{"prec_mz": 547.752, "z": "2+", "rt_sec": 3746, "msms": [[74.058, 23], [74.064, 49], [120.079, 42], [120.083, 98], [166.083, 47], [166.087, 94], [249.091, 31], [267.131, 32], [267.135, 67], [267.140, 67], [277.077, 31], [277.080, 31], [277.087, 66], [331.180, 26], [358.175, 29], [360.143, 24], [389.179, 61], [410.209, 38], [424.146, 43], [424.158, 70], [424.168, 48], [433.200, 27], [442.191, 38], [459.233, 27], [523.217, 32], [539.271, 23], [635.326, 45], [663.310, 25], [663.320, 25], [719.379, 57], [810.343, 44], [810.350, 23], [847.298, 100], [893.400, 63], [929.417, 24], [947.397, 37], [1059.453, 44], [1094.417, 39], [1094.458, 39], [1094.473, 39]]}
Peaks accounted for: 166.087 is y1 +F, 267.135 is y2 +T, 277.087 is b2 +M[+15.9949]E, 424.158 is b3 +F, 523.217 is b4 +V, 929.417 is b8, 663.320 is b6-CH4SO, 810.350 is b7-H2O, 249.091 is a2, 120.079 is imm(F)
Sequence: M[+15.9949]EFVFGTTF
Confidence: probable
Mods: oxidation on M1 | Formula: C52H71N9O15S | Protein match: Structural maintenance of chromosomes protein 2 (SMC2, O95347)

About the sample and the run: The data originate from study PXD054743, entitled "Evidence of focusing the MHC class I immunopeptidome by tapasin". In terms of species, the sample is from Homo sapiens. Conditions of this sample: strain: LCL 721.220; material: B-lymphoblast cell line; genotype: HLA-B*44:05 with tapasin; extract: MHC class I immunoaffinity purified peptides, acid eluted; fraction: 1. Digestion: none; peptides measured without protease treatment. Source instrument: TripleTOF 5600.